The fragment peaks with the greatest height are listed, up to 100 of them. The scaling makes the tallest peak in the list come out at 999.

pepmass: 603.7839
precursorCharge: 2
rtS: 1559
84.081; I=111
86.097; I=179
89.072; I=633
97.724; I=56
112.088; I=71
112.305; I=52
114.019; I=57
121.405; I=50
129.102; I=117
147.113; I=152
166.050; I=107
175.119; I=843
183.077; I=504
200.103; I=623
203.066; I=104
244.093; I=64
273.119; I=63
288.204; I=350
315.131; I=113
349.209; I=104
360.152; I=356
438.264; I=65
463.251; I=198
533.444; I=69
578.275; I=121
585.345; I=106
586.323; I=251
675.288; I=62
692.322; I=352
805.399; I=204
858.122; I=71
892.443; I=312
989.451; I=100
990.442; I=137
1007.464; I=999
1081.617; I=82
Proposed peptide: AQDSLNDNTTK, probability 0.99
Monoisotopic mass: 1205.5524 Da | Precursor mass error: +0.7 ppm | Intensity explained: 57% | Cleavages seen: 8 of 10 | Stretches of unproven order: A1-Q2
Peak assignments:
84.081  K-NH3 immonium
86.097  L/I immonium
129.102  y1-H2O
147.113  y1
183.077  b2-NH3
200.103  b2
203.066  int. DS
244.093  int. QD
315.131  b3
349.209  y3
463.251  y4
578.275  y5
692.322  y6
805.399  y7
892.443  y8
989.451  y9-H2O
990.442  y9-NH3
1007.464  y9

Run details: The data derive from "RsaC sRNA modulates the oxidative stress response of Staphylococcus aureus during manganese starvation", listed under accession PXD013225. The sample analysed here came from Staphylococcus aureus. Recorded for this sample: material: cytoplasmic proteins; method: label-free nanoLC-MS/MS. Digestion of the proteins employed trypsin.